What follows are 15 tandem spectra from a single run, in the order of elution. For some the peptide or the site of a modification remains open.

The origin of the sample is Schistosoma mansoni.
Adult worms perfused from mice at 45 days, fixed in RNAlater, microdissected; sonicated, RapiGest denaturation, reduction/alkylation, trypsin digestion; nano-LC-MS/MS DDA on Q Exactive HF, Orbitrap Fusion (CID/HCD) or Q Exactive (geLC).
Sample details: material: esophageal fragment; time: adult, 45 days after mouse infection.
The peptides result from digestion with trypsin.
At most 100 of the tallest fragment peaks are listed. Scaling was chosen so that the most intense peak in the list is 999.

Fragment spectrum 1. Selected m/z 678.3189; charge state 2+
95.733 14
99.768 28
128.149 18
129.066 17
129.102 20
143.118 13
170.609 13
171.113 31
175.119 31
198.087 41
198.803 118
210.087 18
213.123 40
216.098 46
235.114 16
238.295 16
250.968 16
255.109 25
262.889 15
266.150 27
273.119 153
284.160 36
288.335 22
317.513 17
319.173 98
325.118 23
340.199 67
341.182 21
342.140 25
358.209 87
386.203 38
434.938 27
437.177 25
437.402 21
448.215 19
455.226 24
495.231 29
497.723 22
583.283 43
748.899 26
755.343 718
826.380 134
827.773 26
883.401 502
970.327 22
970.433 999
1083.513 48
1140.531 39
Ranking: {"GSAGLSGAP(ox)GHEGSR": "75%"}
Identified fragments: {"internal-AG": 129.066, "internal-GL-CO": 143.118, "internal-GL": 171.113, "y1": 175.119, "b3-H2O": 198.087, "b3": 216.098, "b4-H2O": 255.109, "b4": 273.119, "y3": 319.173, "a5": 358.209, "b5": 386.203, "internal-P(ox)GHE": 437.177, "y4": 448.215, "b6-H2O": 455.226, "b8-H2O": 583.283, "y7": 755.343, "y8": 826.380, "y9": 883.401, "y10": 970.433, "y11": 1083.513, "y12": 1140.531}

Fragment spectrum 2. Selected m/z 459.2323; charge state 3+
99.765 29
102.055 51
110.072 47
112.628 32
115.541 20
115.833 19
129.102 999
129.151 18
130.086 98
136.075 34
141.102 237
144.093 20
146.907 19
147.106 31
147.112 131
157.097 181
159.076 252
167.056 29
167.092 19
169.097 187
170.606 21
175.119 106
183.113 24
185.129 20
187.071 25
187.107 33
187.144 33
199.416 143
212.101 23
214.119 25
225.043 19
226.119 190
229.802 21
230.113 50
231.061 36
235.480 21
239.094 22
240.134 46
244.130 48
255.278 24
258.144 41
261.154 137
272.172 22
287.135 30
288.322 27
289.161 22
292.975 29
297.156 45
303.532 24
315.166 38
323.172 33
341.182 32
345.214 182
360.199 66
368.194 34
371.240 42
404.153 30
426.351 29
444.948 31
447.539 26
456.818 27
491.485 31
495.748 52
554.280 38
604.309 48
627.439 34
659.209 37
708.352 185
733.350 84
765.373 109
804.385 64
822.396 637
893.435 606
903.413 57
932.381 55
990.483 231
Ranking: {"GVSAAPAGGPGH(cam)ANR": "75%"}
Identified fragments: {"immonium H": 110.072, "a2": 129.102, "internal-AP-CO": 141.102, "b2": 157.097, "internal-SA": 159.076, "internal-AP": 169.097, "y1": 175.119, "internal-VS": 187.107, "internal-GGP": 212.101, "b3-H2O": 226.119, "internal-SAA": 230.113, "internal-AAP": 240.134, "b3": 244.130, "internal-VSA": 258.144, "y2": 289.161, "b4-H2O": 297.156, "b4": 315.166, "y3": 360.199, "b5-H2O": 368.194, "y10++": 495.748, "y4": 554.280, "y6": 708.352, "y7": 765.373, "y9": 893.435, "y10": 990.483}

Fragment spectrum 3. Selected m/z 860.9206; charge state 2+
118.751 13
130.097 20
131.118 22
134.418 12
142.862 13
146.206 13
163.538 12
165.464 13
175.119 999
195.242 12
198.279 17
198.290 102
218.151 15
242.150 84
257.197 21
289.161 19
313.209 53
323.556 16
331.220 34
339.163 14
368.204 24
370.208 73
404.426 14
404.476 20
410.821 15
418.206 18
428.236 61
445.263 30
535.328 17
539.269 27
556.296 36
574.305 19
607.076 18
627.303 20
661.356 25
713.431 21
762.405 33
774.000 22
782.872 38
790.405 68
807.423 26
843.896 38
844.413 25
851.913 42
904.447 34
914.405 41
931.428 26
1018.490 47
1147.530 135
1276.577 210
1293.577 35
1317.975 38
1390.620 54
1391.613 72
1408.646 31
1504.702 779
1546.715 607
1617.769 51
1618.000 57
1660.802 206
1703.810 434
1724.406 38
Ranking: {"LQQIGVENNEENRR, carrying a sodium ion in place of a proton (+21.982 Da) at an undetermined site": "90%"}
Identified fragments: {"y1": 175.119, "b2": 242.150, "y2-H2O": 313.209, "y2": 331.220, "b3": 370.208, "y3-NH3": 428.236, "y3": 445.263, "y4-H2O": 556.296, "y4": 574.305, "b7": 790.405, "p-H2O++": 851.913, "b8": 904.447, "y7-NH3": 914.405, "y7": 931.428, "b9": 1018.490, "b10": 1147.530, "b11": 1276.577, "b12": 1390.620, "b12 isotope": 1391.613, "b13": 1546.715}

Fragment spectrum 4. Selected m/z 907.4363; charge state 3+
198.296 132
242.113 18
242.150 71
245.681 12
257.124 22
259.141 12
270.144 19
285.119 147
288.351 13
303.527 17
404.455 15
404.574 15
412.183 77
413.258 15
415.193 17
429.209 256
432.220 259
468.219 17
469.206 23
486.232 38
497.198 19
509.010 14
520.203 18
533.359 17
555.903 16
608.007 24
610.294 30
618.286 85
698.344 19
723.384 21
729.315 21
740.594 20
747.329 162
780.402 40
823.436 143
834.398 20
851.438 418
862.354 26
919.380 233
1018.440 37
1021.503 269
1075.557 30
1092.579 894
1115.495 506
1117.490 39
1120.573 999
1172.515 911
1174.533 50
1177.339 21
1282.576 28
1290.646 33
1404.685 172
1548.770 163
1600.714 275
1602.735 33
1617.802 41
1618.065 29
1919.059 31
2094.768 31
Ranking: {"RGPP(ox)GEIGAP(ox)GVP(ox)GNKGP(ox)VGDEGEP(ox)GSR": "70%"}
Identified fragments: {"internal-GAP(ox)": 242.113, "internal-IGA": 242.150, "internal-P(ox)GV": 270.144, "internal-P(ox)GN": 285.119, "y4-NH3": 415.193, "y4": 432.220, "b6": 610.294, "y6": 618.286, "b7": 723.384, "y7-H2O": 729.315, "y7": 747.329, "b8": 780.402, "b9-NH3": 834.398, "b9": 851.438, "y8": 862.354, "y9": 919.380, "y10": 1018.440, "b11": 1021.503, "a12": 1092.579, "b12": 1120.573, "y27++": 1282.576, "b14": 1290.646, "b15": 1404.685, "y16": 1600.714}

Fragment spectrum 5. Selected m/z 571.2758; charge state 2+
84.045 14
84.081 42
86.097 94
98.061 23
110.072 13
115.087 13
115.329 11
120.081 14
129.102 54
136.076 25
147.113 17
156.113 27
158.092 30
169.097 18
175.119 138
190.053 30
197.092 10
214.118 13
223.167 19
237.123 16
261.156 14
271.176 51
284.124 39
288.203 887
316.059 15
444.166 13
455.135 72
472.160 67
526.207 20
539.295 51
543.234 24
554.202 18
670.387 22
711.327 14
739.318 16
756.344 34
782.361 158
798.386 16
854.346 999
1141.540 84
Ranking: {"C(pyrocam)GDRVPADIR": "70%"}
Identified fragments: {"immonium L/I": 86.097, "y1-NH3": 158.092, "internal-PA": 169.097, "y1": 175.119, "y2-NH3": 271.176, "internal-PAD": 284.124, "y2": 288.203, "b3": 316.059, "a4": 444.166, "b4-NH3": 455.135, "b4": 472.160, "b5-NH3": 554.202, "y6": 670.387, "a7": 711.327, "b7": 739.318, "b8": 854.346, "p": 1141.540}

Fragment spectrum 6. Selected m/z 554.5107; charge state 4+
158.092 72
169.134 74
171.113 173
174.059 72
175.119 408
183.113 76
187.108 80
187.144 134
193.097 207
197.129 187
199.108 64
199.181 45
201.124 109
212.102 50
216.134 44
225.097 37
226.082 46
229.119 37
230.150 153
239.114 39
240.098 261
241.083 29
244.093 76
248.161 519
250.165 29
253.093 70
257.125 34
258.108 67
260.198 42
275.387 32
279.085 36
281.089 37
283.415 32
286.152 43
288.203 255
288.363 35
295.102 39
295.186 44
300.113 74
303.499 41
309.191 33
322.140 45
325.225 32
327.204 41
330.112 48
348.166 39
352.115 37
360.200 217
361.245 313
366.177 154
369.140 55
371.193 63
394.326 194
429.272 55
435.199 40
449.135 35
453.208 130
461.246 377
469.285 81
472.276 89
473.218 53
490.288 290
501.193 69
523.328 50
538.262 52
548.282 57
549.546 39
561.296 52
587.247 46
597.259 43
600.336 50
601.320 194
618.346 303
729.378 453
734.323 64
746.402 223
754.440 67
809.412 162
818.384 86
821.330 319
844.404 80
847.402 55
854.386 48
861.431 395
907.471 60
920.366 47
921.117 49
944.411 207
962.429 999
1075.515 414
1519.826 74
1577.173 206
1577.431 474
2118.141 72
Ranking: {"LDHSIHDSGLMM(ox)DQQEITK at M+1": "60%", "LDHSIHDSGLM(ox)MDQQEITK at M+1": "35%"}
The doubt is over which residue is modified.
Identified fragments (top candidate): {"internal-GL": 171.113, "a2": 201.124, "internal-HS": 225.097, "b2": 229.119, "y2-H2O": 230.150, "internal-QE-H2O": 240.098, "internal-DQ": 244.093, "y2": 248.161, "internal-DH": 253.093, "internal-QQ": 257.125, "internal-QE": 258.108, "internal-MM(ox)": 279.085, "b3-H2O": 348.166, "y3": 361.245, "b3": 366.177, "internal-QEI": 371.193, "b4-H2O": 435.199, "b4": 453.208, "y4-H2O": 472.276, "y4": 490.288, "internal-DQQE": 501.193, "b10++": 538.262, "b5-H2O": 548.282, "y5-H2O": 600.336, "y5-NH3": 601.320, "y5": 618.346, "y6-NH3": 729.378, "y6": 746.402, "b7": 818.384, "y7-NH3": 844.404, "y7": 861.431, "b9": 962.429, "b10": 1075.515}

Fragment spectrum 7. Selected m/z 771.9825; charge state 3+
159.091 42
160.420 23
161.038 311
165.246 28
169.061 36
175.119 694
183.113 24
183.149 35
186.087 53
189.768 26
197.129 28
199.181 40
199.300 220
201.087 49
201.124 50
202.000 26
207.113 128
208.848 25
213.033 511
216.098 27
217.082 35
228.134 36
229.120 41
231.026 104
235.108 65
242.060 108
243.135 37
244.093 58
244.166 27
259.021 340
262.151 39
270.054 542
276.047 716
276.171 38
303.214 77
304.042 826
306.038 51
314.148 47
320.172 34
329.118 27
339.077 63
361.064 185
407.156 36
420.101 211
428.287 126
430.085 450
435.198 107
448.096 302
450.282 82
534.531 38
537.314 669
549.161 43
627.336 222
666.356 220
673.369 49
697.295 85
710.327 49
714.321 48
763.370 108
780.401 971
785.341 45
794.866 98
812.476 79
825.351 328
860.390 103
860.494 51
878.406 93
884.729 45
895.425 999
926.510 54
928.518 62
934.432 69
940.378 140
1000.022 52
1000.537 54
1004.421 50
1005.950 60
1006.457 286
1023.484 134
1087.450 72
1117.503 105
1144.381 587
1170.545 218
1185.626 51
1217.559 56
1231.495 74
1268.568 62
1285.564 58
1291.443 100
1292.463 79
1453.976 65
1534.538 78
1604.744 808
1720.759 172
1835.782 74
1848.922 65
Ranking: unidentified

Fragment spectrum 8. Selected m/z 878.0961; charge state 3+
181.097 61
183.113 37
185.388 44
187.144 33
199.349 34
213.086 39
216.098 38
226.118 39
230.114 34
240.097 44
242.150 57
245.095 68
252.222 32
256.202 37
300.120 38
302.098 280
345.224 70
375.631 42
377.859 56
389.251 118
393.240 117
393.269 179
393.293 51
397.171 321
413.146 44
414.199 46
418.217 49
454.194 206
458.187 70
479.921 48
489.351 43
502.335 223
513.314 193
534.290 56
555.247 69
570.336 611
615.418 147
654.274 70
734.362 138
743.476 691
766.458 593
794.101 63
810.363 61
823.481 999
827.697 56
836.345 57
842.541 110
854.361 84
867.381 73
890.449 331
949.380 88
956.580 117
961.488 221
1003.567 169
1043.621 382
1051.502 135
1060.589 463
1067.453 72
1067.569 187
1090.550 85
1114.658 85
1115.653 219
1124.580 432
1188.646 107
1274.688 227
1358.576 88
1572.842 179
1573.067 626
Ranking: {"DGEVGPP(ox)GEP(ox)GSVGLQGPM(ox)GPVGPAGLR": "30%", "DGEVGPP(ox)GEP(ox)GSVGLQGP(ox)MGPVGPAGLR": "5%"}
The doubt is over which residue is modified.
Identified fragments (top candidate): {"internal-GPA": 226.118, "internal-AGL": 242.150, "internal-P(ox)GE": 300.120, "b3": 302.098, "y3": 345.224, "internal-PP(ox)GE": 397.171, "internal-P(ox)GSVG": 414.199, "b5": 458.187, "y5": 513.314, "y11++": 534.290, "b6": 555.247, "y6": 570.336, "y8": 766.458, "y9": 823.481, "b9-H2O": 836.345, "b9": 854.361, "b10-H2O": 949.380, "y11-CH4SO": 1003.567, "y12-CH4SO": 1060.589, "y11": 1067.569, "y12": 1124.580, "y13-CH4SO": 1188.646}

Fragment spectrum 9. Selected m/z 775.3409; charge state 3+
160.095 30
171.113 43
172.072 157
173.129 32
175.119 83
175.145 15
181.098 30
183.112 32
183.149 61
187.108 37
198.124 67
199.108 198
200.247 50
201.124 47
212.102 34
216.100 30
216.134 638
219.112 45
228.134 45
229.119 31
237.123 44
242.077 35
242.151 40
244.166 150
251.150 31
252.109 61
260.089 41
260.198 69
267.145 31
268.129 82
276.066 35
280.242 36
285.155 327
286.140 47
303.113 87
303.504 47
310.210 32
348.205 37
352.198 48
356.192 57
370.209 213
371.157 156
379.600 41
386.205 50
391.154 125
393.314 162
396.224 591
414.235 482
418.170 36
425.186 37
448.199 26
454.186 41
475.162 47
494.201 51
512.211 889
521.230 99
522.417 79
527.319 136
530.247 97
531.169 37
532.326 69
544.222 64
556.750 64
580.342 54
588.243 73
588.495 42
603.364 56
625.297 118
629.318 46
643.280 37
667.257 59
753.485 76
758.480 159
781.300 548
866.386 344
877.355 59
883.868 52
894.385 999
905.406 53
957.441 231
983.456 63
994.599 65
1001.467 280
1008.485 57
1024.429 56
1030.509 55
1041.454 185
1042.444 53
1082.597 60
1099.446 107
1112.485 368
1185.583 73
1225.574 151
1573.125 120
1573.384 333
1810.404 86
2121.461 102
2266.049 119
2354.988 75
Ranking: {"HNHYDNIFALGDC(cam)AALPTS(ph)K": "98%"}
Identified fragments: {"internal-LG": 171.113, "internal-PT-H2O": 181.098, "internal-PT": 199.108, "y2-H3PO4": 216.134, "internal-FA": 219.112, "internal-NI": 228.134, "internal-ALG": 242.151, "b2": 252.109, "internal-DC(cam)": 276.066, "internal-LGD": 286.140, "internal-C(cam)AA": 303.113, "b3-H2O": 371.157, "b6++": 391.154, "y4-H3PO4": 414.235, "y4-H2O": 494.201, "y4": 512.211, "b8++": 521.230, "y5-H3PO4": 527.319, "b9++": 556.750, "y5": 625.297, "b5": 667.257, "b6": 781.300, "a7": 866.386, "b7-NH3": 877.355, "b7": 894.385, "y10-H3PO4": 1001.467, "b8-NH3": 1024.429, "b8": 1041.454, "y10": 1099.446, "b9": 1112.485, "y12-H3PO4": 1185.583, "b10": 1225.574}

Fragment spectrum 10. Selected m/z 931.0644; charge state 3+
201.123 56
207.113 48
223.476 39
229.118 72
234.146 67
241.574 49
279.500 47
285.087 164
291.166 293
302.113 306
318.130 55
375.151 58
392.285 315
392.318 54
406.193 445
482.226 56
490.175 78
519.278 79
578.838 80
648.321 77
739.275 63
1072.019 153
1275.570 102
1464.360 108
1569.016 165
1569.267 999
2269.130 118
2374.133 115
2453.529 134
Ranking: {"GMWDLSFPEDNSHTSEFYELN(deam)GSK": "90%"}
Identified fragments: {"y2": 234.146, "y3": 291.166, "internal-TSE": 318.130, "b3": 375.151, "y4": 406.193, "b4": 490.175, "y5": 519.278, "y6": 648.321, "y11": 1275.570}

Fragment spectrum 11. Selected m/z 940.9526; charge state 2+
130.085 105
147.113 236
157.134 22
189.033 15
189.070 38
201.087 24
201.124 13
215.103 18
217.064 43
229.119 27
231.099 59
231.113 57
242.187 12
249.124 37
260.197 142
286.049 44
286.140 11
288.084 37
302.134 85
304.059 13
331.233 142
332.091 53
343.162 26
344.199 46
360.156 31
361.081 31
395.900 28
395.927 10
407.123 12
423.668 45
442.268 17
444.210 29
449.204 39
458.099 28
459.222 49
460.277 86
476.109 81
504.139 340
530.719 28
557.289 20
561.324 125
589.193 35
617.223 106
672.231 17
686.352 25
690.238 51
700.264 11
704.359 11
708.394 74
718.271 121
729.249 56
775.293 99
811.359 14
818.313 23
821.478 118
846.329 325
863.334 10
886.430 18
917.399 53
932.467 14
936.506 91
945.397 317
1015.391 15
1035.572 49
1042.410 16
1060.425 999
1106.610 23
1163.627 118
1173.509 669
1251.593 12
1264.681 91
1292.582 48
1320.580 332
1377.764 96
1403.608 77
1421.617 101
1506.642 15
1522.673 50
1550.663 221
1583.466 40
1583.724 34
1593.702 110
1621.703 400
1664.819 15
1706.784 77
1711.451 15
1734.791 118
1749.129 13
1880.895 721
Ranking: {"M(ox)SDGD(-h2o)LTGAVDLFTEAIK": "50%", "M(ox)S(-h2o)DGDLTGAVDLFTEAIK": "35%"}
The doubt is over which residue is modified.
Identified fragments (top candidate): {"y1-NH3": 130.085, "y1": 147.113, "internal-EA": 201.087, "internal-DL-CO": 201.124, "internal-VD": 215.103, "b2-H2O": 217.064, "internal-DL": 229.119, "internal-TE": 231.099, "internal-FT-H2O": 231.113, "y2-H2O": 242.187, "internal-FT": 249.124, "y2": 260.197, "internal-AVD": 286.140, "internal-TEA": 302.134, "y3": 331.233, "b3-H2O": 332.091, "internal-GAVD": 343.162, "b4": 407.123, "y4-H2O": 442.268, "internal-FTEA": 449.204, "y4": 460.277, "b5": 504.139, "y5": 561.324, "b6": 617.223, "b7-H2O": 700.264, "y6": 708.394, "b7": 718.271, "b8": 775.293, "y7": 821.478, "b9": 846.329, "a10": 917.399, "y8": 936.506, "b10": 945.397, "y9": 1035.572, "b11-H2O": 1042.410, "b11": 1060.425, "y10": 1106.610, "y11": 1163.627, "b12": 1173.509, "y12": 1264.681, "a13": 1292.582, "b13": 1320.580, "y13": 1377.764, "b14-H2O": 1403.608, "b14": 1421.617, "a15": 1522.673, "b15": 1550.663, "a16": 1593.702, "b16": 1621.703, "a17": 1706.784, "b17": 1734.791, "p": 1880.895}

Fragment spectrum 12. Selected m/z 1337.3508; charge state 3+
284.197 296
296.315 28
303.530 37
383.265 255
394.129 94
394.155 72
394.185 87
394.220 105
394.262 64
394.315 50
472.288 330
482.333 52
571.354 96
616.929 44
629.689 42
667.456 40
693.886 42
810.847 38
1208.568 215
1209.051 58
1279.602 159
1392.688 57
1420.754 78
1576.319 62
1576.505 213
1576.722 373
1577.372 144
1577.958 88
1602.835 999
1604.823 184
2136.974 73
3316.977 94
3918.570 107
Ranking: {"(cam)-LLVVSDPLSDHQAVYEANSVNVPLIAFC(cam)NTDVPLSR": "40%"}
Identified fragments: {"b2": 284.197, "b3": 383.265, "y7++": 394.220, "y4": 472.288, "b4": 482.333, "y5": 571.354, "y10": 1208.568, "y11": 1279.602, "y12": 1392.688, "y14": 1602.835}

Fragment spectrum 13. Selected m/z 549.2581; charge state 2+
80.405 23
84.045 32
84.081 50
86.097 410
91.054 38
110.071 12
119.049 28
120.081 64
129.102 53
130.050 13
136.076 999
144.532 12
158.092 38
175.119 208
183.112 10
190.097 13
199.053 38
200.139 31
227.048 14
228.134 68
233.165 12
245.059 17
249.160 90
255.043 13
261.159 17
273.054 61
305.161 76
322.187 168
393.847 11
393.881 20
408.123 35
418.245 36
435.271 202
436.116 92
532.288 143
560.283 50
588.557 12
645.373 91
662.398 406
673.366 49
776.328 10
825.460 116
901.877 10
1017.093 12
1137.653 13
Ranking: {"C(pyrocam)EYLNLFR": "75%"}
Identified fragments: {"immonium E-H2O": 84.045, "immonium L/I": 86.097, "immonium F": 120.081, "immonium Y": 136.076, "y1-NH3": 158.092, "y1": 175.119, "internal-LN-CO": 200.139, "internal-LN": 228.134, "internal-LF-CO": 233.165, "a2": 245.059, "b2-H2O": 255.043, "internal-LF": 261.159, "b2": 273.054, "y2-NH3": 305.161, "y2": 322.187, "a3": 408.123, "y3-NH3": 418.245, "y3": 435.271, "b3": 436.116, "y4-NH3": 532.288, "y5-NH3": 645.373, "y5": 662.398, "b6": 776.328, "y6": 825.460}

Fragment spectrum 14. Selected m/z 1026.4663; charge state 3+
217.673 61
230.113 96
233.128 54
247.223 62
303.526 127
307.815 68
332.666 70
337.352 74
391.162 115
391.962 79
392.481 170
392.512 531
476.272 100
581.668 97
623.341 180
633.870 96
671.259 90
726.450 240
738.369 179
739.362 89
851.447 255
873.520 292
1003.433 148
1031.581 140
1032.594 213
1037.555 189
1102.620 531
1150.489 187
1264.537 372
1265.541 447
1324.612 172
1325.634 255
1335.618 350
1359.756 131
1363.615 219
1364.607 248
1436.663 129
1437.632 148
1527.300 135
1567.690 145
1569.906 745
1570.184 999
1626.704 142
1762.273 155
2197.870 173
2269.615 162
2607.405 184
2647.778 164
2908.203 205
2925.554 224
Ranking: {"SSDDELREAFNVFDQN(deam)GDSVIDFSEIK": "30%", "SSDDELREAFN(deam)VFDQNGDSVIDFSEIK": "5%"}
The doubt is over which residue is modified.
Identified fragments (top candidate): {"internal-FDQ": 391.162, "y4": 476.272, "y5": 623.341, "y6": 738.369, "y7": 851.447, "b9": 1003.433, "y9": 1037.555, "b10": 1150.489, "b11": 1264.537, "b11 isotope": 1265.541, "y12": 1324.612, "a12": 1335.618, "b12": 1363.615, "b12 isotope": 1364.607, "y14": 1567.690}

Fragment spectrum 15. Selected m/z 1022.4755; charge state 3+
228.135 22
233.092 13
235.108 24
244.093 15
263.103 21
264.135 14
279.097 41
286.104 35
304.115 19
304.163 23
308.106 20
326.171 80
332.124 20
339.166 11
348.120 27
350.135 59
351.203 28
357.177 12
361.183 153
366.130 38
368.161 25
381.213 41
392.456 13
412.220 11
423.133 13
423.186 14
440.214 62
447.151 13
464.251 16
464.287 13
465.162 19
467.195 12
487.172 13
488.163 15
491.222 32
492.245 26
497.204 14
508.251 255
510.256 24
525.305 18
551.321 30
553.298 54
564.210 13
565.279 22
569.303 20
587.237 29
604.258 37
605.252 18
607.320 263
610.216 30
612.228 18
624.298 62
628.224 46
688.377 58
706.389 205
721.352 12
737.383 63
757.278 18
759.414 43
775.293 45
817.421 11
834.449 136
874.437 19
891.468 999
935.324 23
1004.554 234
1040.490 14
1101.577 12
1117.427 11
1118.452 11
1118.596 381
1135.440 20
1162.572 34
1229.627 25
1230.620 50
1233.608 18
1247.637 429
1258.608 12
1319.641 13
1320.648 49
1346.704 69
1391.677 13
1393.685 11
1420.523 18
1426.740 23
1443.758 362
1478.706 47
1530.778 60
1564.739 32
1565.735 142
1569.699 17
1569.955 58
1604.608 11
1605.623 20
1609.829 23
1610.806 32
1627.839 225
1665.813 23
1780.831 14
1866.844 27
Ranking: {"YDSFDFC(cam)SLSSEPSPVENLGQVVFGER": "90%"}
Identified fragments: {"internal-NL": 228.135, "internal-SF": 235.108, "internal-EN": 244.093, "internal-FD": 263.103, "b2": 279.097, "internal-SSE-H2O": 286.104, "internal-SSE": 304.115, "y2": 304.163, "internal-FC(cam)": 308.106, "internal-PVE": 326.171, "internal-DSF-H2O": 332.124, "internal-ENL-H2O": 339.166, "b3-H2O": 348.120, "internal-DSF": 350.135, "internal-ENL": 357.177, "y3": 361.183, "b3": 366.130, "internal-PSPV": 381.213, "internal-DFC(cam)": 423.133, "internal-PVEN": 440.214, "internal-DSFD": 465.162, "y4-NH3": 491.222, "internal-SFDF": 497.204, "y4": 508.251, "internal-PSPVE": 510.256, "internal-PVENL": 553.298, "y5": 607.320, "b5-H2O": 610.216, "internal-PSPVEN": 624.298, "b5": 628.224, "y6-H2O": 688.377, "y6": 706.389, "b6-H2O": 757.278, "b6": 775.293, "y7-NH3": 817.421, "y7": 834.449, "y8-NH3": 874.437, "y8": 891.468, "b7": 935.324, "y9": 1004.554, "y10-NH3": 1101.577, "b9-H2O": 1117.427, "y10": 1118.596, "b9": 1135.440, "y11-H2O": 1229.627, "y11-NH3": 1230.620, "y11": 1247.637, "y12": 1346.704, "b12-H2O": 1420.523, "y13-NH3": 1426.740, "y13": 1443.758, "y14": 1530.778, "b14-H2O": 1604.608, "b14-H2O isotope": 1605.623, "y15-H2O": 1609.829, "y15-NH3": 1610.806, "y15": 1627.839}